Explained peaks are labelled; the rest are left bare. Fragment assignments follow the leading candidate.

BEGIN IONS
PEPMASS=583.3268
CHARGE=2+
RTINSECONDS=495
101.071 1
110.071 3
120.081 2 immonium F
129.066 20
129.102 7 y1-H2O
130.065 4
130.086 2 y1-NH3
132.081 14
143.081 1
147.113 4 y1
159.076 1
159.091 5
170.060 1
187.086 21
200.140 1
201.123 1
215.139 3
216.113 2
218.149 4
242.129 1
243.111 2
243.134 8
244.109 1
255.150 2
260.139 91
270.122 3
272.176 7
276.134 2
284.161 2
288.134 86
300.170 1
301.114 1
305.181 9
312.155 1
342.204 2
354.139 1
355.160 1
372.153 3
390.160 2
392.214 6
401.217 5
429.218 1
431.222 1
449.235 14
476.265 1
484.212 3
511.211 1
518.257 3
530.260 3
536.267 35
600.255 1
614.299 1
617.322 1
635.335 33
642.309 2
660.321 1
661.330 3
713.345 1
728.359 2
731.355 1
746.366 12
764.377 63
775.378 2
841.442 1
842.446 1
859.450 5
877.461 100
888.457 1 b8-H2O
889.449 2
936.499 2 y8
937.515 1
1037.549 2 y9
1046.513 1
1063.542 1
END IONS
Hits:
* KTSFEIAELK [0.90]
Modified residues: none
Chemical formula: C53H88N12O17
Monoisotopic mass: 1164.6390 Da
Error: +0.0 ppm
Explained intensity: 3%
Precursor neutral mass: 1164.639 Da
Order not shown by the fragments: S3-L9

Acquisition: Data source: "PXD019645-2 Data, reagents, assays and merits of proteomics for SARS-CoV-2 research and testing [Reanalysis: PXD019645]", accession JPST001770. The protease used was trypsin. MS used: Orbitrap Fusion Lumos.